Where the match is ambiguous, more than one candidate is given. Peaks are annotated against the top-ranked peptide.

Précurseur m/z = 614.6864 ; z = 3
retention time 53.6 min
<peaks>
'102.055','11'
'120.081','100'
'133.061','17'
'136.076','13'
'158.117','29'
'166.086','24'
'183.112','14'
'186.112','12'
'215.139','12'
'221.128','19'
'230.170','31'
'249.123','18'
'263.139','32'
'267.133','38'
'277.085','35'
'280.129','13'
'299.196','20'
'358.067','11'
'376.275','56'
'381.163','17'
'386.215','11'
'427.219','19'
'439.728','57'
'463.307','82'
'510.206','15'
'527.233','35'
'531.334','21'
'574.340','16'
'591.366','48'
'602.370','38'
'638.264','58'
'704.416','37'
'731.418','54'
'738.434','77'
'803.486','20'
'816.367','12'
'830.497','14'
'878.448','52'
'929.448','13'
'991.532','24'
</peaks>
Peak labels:
Imm-E	102.055
Imm-F	120.081
tag ion	230.170
int. EM[+15.9949]	277.085
y1	376.275
y2	463.307
b3	531.334
y3-NH3	574.340
y3	591.366
b4	602.370
b5	731.418
y4	738.434
b6	878.448
b7	991.532
Putative IDs:
* [+229.1629]-TSLAEM[+15.9949]LLFQSK[+229.1629]	near certain
Modified residues: a TMT 6/10/11-plex tag on the N-terminus, oxidation on M6 and a TMT 6/10/11-plex tag on K12 | Calculated monoisotopic mass: 1841.0374 Da | Explained intensity: 53% | Bond coverage: 9 of 11 | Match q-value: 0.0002 | From protein: Elongation factor G (fusA, A0A6P1ZPD8) | Position in protein: 22-33 | Protein's organism: Oceanidesulfovibrio marinus | Observed mass: 1841.037 Da | Order not fixed by the main ion series: T1-L3

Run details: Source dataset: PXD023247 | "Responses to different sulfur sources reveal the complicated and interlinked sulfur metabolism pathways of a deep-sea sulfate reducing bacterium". Derived from Oceanidesulfovibrio marinus. Sample details: run type: fraction series; strain: CS1; material: cells. Cleavage enzyme: trypsin. Instrument = Q Exactive Plus; fragmentation = HCD.